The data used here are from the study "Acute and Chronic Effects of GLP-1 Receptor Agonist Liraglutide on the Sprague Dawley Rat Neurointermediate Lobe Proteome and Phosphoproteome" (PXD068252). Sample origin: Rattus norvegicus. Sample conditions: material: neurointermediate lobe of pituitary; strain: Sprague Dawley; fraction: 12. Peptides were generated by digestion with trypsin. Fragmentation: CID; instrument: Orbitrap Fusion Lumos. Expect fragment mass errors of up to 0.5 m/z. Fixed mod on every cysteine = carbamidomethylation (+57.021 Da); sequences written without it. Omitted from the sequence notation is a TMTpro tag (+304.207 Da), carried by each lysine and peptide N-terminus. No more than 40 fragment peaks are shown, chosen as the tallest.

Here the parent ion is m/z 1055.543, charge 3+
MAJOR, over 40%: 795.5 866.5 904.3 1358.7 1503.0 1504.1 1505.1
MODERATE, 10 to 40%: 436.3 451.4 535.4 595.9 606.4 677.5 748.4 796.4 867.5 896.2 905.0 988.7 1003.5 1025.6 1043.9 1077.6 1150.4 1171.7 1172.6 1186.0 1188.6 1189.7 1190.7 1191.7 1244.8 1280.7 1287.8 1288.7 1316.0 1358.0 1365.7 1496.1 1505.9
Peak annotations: 451.4: y1+ +K, 795.5: y4+ +SQE, 866.5: y5+ +A, 1003.5: y6+ +H, 1188.6: y8+ +QG, 1287.8: y9+ +V, 1358.7: y10+ +A, 1244.8: y21++, 1316.0: y23++ +AA, 1365.7: y24++ +V, 436.3: b1+ +M, 535.4: b2+ +V, 606.4: b3+ +A, 677.5: b4+ +A, 748.4: b5+ +A, 1077.6: b8+ +TNN, 1190.7: b9+ +L, 595.9: b9++, 904.3: b15++, 1150.4: b20++, 1186.0: b21++ +A, 1358.0: b24++ +SQE, 1171.7: y8-NH3+, 796.4: y4+ M+1, 867.5: y5+ M+1, 1172.6: y8-NH3+ M+1, 1189.7: y8+ M+1, 1288.7: y9+ M+1
Top candidate: MVAAATNNLCEAANAAVQGHASQEK [very high]
Modified residues: only the fixed ones
Calculated monoisotopic mass: 3163.6000 Da
Measured neutral mass: 3163.607 Da
Stretches of unproven order: T6-N8, C10-A15, Q18-G19, S22-E24